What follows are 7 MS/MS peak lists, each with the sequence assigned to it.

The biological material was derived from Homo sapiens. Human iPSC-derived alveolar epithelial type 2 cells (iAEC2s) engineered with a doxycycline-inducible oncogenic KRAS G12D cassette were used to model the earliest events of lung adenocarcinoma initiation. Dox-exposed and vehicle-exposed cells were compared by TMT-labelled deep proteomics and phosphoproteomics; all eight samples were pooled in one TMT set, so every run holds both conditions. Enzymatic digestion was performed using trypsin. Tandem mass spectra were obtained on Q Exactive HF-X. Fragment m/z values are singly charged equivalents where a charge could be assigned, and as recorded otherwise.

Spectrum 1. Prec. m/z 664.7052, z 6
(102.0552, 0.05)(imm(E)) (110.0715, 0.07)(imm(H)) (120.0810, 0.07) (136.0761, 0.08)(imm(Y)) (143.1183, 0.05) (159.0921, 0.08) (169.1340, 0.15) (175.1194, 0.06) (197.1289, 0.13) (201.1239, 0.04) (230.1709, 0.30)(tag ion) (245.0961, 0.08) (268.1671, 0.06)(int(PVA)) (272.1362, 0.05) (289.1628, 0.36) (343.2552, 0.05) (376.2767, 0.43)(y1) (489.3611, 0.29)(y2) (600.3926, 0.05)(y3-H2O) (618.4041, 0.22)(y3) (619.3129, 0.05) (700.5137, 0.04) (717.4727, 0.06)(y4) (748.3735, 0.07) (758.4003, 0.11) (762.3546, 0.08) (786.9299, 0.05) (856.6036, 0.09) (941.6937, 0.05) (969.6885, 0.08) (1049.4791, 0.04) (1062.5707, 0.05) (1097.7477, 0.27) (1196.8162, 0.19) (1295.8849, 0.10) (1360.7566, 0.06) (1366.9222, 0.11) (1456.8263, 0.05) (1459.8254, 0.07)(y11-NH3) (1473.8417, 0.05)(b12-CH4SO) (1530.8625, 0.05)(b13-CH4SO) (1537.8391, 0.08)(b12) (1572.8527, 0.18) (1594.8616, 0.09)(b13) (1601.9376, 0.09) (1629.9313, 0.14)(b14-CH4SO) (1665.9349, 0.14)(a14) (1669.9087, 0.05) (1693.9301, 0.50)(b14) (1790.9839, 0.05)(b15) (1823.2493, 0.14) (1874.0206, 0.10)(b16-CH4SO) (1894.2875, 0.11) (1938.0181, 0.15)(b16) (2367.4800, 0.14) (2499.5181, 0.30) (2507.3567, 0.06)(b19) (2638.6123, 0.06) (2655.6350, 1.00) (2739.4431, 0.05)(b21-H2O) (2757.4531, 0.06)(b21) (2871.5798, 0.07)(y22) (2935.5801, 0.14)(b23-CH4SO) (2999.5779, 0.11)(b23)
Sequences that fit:
1. [+229.1629]-SVVLM[+15.9949]SHLGRPDGVPM[+15.9949]PDK[+229.1629]YSLEPVAVELK[+229.1629] (0.90)
Calculated mass: 3982.1880 Da; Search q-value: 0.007; Observed mass: 3982.188 Da

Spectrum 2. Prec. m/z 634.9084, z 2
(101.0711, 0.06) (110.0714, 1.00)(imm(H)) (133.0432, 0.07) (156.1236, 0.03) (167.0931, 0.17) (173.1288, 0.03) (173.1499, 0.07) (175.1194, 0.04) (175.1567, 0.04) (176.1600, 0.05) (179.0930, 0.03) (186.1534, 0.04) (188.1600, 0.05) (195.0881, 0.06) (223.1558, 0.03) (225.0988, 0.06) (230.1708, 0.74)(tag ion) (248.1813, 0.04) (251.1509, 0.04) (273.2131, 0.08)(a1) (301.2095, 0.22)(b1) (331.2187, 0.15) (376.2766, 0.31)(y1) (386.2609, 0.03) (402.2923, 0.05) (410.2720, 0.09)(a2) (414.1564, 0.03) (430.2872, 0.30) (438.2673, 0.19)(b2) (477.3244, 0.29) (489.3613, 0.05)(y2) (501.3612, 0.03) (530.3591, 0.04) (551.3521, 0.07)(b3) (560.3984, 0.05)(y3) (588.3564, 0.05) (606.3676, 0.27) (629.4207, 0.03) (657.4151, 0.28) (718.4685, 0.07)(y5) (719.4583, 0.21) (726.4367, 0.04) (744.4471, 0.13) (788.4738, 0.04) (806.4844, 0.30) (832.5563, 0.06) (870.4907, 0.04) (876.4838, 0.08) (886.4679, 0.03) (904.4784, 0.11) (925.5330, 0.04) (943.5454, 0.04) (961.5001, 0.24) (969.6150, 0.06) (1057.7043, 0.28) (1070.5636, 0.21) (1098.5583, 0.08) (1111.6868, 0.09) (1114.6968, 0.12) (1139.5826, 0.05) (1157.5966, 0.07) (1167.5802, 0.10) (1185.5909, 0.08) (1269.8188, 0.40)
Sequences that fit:
1. [+229.1629]-AHLGTALK[+229.1629] (0.95)
Calculated mass: 1267.8018 Da; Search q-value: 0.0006; Observed mass: 1267.802 Da

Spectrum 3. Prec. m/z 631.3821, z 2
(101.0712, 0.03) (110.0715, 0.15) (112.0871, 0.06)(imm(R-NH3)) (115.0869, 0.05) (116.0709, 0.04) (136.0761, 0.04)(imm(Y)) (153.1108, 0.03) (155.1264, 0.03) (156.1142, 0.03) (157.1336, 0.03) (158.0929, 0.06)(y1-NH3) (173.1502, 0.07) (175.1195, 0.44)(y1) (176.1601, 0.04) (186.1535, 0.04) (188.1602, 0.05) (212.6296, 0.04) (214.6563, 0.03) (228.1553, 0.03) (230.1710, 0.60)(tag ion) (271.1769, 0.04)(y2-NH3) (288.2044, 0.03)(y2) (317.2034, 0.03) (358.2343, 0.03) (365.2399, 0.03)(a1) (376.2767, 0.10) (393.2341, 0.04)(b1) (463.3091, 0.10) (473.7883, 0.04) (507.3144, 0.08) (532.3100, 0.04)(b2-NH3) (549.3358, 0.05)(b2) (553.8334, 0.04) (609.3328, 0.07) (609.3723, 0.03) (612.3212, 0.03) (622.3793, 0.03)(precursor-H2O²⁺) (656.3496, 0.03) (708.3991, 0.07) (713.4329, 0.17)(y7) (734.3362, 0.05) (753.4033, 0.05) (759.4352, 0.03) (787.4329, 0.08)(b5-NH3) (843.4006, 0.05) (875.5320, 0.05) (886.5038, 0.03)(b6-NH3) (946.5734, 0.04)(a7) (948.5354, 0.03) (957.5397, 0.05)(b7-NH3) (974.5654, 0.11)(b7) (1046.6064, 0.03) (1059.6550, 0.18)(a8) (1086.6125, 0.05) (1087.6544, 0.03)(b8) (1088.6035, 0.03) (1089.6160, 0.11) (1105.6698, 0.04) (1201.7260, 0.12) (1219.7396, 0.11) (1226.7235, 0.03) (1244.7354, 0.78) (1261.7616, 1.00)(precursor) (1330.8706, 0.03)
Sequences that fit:
1. [+229.1629]-YRPGTVALR (0.98)
Calculated mass: 1260.7505 Da; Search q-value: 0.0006; Observed mass: 1260.750 Da

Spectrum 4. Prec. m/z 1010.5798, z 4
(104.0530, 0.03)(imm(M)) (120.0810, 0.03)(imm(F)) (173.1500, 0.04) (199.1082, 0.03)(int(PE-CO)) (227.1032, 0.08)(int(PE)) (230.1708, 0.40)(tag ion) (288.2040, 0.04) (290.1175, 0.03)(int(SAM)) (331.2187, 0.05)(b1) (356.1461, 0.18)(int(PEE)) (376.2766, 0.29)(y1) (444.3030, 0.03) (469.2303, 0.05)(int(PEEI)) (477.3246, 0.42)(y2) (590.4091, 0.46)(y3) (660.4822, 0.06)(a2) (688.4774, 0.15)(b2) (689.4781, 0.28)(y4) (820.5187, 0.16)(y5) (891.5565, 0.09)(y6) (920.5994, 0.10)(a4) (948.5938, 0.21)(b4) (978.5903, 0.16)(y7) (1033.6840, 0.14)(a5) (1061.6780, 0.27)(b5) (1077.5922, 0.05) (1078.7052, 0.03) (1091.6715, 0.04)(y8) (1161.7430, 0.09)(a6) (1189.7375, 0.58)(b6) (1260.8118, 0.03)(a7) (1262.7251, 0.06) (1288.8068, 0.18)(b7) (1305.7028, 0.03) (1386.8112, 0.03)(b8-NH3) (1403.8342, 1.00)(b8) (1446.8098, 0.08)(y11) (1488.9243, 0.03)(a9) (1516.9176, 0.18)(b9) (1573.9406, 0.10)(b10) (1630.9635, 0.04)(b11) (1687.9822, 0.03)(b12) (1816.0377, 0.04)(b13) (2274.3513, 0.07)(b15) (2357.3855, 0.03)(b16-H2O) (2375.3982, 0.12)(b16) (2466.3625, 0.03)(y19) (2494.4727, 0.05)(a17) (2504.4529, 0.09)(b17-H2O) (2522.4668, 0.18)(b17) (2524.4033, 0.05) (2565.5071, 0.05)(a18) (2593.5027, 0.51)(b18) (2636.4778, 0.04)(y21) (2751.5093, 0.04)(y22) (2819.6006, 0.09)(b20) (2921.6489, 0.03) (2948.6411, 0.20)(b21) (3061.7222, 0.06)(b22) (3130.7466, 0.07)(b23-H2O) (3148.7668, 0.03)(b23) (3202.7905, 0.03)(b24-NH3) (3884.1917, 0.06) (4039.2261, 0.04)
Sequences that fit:
1. [+229.1629]-TK[+229.1629]PYIQVDIGGGQTK[+229.1629]TFAPEEISAMVLTK[+229.1629] (0.99)
Calculated mass: 4038.2887 Da; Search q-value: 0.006; Observed mass: 4038.290 Da

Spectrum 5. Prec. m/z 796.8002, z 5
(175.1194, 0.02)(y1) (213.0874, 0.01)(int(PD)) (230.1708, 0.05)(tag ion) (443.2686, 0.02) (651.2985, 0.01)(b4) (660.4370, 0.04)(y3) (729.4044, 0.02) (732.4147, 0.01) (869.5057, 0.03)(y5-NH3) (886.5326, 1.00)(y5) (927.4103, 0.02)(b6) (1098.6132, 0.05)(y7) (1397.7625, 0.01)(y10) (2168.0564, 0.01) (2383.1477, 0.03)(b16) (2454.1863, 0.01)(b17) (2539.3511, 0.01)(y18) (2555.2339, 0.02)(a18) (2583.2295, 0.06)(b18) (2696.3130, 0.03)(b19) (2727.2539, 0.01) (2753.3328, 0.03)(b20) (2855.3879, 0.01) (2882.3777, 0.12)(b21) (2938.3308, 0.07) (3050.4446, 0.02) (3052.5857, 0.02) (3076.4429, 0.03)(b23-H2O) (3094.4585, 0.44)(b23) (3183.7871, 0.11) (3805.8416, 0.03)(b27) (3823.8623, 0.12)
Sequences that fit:
1. [+229.1629]-SSC[+57.0215]SFETC[+57.0215]PRPTEK[+229.1629]QEAELGEPDPEQK[+229.1629]R (0.90)
Calculated mass: 3978.9660 Da; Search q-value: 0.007; Observed mass: 3978.965 Da

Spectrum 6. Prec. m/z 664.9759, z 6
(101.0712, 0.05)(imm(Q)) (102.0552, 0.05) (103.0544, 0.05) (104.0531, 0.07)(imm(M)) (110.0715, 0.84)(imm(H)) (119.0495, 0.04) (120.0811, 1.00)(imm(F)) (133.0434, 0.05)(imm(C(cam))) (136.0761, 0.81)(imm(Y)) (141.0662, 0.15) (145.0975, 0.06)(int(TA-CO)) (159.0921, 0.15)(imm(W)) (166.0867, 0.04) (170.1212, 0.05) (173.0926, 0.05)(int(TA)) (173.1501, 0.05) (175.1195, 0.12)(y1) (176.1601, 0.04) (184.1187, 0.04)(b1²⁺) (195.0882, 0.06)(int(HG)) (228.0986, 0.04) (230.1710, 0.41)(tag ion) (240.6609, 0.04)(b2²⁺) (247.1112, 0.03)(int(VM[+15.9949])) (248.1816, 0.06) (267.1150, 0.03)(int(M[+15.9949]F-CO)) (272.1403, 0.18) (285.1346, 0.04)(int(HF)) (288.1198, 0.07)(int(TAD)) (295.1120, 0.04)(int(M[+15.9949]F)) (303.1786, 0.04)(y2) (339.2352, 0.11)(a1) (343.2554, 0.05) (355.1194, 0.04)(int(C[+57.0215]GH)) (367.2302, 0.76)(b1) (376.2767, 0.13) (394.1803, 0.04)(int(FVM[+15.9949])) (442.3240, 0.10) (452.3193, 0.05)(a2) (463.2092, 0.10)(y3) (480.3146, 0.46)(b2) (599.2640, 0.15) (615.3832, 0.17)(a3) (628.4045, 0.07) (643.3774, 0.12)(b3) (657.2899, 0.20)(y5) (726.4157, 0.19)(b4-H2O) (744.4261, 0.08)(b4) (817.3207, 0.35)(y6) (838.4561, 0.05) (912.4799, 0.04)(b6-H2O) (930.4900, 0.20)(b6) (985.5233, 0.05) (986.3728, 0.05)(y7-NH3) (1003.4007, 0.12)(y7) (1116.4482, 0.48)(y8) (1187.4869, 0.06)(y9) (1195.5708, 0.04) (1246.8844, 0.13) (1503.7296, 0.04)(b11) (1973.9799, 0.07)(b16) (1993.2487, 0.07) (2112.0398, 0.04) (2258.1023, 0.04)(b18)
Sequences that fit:
1. [+229.1629]-HLYTADMFTHGIQSAAHFVM[+15.9949]FFAP[+15.9949]WC[+57.0215]GHC[+57.0215]QR (0.90)
2. [+229.1629]-HLYTADMFTHGIQSAAHFVM[+15.9949]FFAPW[+15.9949]C[+57.0215]GHC[+57.0215]QR (0.05)
These differ only in where the modification sits.
Calculated mass: 3983.8108 Da; Observed mass: 3983.812 Da

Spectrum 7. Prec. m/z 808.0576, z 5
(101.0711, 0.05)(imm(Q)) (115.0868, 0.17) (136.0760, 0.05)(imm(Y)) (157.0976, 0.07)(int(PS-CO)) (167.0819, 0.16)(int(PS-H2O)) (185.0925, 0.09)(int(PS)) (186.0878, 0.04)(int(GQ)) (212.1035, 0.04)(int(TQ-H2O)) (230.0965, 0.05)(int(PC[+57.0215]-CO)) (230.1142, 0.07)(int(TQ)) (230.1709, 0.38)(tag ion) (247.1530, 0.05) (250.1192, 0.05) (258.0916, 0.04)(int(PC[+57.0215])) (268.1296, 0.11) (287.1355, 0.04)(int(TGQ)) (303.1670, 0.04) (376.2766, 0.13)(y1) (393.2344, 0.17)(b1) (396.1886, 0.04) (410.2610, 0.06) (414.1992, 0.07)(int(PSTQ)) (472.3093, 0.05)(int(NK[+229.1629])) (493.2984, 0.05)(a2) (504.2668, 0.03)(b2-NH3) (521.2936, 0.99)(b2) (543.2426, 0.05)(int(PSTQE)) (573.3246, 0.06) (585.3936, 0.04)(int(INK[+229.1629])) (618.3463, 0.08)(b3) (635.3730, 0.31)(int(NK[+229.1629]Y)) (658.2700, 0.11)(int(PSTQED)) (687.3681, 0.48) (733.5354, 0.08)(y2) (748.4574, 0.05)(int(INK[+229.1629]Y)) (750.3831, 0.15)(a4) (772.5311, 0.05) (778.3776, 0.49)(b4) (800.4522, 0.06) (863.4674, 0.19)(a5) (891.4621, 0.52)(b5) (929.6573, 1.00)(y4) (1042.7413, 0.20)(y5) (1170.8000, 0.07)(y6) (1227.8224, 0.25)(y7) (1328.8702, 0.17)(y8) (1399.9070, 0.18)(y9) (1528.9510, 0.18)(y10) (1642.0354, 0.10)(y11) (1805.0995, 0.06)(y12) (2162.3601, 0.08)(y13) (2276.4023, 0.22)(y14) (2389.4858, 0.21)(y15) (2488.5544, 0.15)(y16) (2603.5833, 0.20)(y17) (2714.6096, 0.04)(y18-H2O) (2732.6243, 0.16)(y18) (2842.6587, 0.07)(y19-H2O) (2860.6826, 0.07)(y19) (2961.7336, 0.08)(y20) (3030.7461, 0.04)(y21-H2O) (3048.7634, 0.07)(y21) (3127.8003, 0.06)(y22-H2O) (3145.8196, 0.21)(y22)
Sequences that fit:
1. [+229.1629]-YQPC[+57.0215]LPSTQEDVINK[+229.1629]YLEATGQLPVK[+229.1629]K[+229.1629] (0.99)
Calculated mass: 4035.2526 Da; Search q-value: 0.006; Observed mass: 4035.252 Da